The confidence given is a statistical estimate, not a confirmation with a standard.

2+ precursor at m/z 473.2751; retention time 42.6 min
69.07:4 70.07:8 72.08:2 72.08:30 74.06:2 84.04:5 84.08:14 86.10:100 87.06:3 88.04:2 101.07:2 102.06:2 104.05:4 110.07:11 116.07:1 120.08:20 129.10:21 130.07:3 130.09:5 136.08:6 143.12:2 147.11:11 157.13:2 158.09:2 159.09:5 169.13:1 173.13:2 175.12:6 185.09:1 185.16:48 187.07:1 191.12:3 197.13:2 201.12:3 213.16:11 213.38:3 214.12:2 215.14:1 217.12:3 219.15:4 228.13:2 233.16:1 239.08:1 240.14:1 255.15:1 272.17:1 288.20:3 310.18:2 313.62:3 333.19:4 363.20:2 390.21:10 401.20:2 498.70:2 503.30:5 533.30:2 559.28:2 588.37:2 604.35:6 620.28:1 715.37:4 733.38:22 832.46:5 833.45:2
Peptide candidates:
1. IVETIGWK (confidence 0.85)
2. LVETIGWK (confidence 0.15)
Mass alone cannot separate the I and L versions.
Elemental formula: C45H72N10O12; Monoisotopic mass: 944.5331 Da; Error: +2.7 ppm; Intensity explained: 70%; Cleavages seen: 7 of 7; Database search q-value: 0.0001
Annotation, assuming the first:
72.08  immonium V
74.06  immonium T
84.04  immonium E-H2O
84.08  immonium K-NH3
86.10  immonium L/I
102.06  immonium E
129.10  y1-H2O
130.09  y1-NH3
147.11  y1
159.09  immonium W
185.16  a2
197.13  TI-H2O internal
213.16  b2
215.14  TI internal
333.19  y2
390.21  y3
401.20  ETIG internal
503.30  y4
604.35  y5
715.37  y6-H2O
733.38  y6
832.46  y7

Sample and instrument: Material from Maribacter sp. MAR_2009_72 was analysed. The study asks how particle-associated Maribacter strains degrade laminarin without a canonical polysaccharide utilization locus. Maribacter sp. MAR_2009_72 was grown on limiting casamino acids alone or with added laminarin, glucose or galactose, in triplicate cultures, and whole-cell proteomes were compared. Sample conditions: strain: MAR_2009_72 (DSM 29384); material: cells; medium: HaHa_100V with 0.3 g/L casamino acids; treatment: galactose; dose: 2 g/L; time: harvest at OD600 0.25. The proteins were cleaved with trypsin. The instrument was Q Exactive HF, and the fragmentation method was HCD.